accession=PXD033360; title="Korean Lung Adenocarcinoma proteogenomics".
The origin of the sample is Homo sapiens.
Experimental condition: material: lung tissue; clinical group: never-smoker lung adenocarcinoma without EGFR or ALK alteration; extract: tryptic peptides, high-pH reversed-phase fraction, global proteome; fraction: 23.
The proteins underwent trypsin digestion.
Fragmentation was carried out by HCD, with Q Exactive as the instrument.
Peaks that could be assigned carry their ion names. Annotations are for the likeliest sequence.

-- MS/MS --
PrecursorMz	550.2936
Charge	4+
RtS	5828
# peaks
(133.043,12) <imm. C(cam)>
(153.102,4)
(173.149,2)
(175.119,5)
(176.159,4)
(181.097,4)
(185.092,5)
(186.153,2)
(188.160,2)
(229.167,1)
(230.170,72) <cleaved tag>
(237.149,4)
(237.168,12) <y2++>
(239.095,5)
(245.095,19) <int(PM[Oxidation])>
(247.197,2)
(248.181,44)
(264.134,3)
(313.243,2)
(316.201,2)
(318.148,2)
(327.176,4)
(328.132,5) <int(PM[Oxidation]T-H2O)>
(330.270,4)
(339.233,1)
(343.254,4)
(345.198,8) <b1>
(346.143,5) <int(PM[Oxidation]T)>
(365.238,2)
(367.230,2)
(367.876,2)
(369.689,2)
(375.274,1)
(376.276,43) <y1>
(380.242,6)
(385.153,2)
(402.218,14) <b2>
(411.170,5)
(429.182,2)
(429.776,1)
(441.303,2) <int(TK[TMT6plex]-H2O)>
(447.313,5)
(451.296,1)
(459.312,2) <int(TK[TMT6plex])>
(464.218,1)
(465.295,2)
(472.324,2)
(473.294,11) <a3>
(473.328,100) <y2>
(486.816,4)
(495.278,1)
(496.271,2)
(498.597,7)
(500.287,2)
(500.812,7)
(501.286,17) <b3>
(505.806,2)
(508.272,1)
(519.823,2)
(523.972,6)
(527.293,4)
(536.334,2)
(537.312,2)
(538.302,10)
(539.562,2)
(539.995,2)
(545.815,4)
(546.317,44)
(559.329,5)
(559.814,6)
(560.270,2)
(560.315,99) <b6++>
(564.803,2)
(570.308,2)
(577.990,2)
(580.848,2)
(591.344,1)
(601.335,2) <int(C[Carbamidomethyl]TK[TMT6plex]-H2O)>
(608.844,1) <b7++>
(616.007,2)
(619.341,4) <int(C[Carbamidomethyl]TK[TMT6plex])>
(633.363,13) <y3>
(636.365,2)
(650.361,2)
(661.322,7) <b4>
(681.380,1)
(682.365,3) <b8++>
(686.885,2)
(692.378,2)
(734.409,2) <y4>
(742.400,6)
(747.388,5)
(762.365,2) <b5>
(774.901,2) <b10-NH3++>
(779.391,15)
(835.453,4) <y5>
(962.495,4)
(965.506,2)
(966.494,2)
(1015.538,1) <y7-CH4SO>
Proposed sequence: [TMT6plex]-DGVC[Carbamidomethyl]TK[TMT6plex]PM[Oxidation]TTC[Carbamidomethyl]PK[TMT6plex] 99%
Modified residues: a TMT 6/10/11-plex tag on the N-terminus, carbamidomethylation on C4, a TMT 6/10/11-plex tag on K6, oxidation on M8, carbamidomethylation on C11 and a TMT 6/10/11-plex tag on K13 | Chemical formula: C84[13C]12H163N20[15N]3O28S3 | Calculated mass: 2197.1514 Da | Precursor error: -2.8 ppm | Explained intensity: 59% | Backbone bonds with an ion: 12 of 12 | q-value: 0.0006 | Organism: Homo sapiens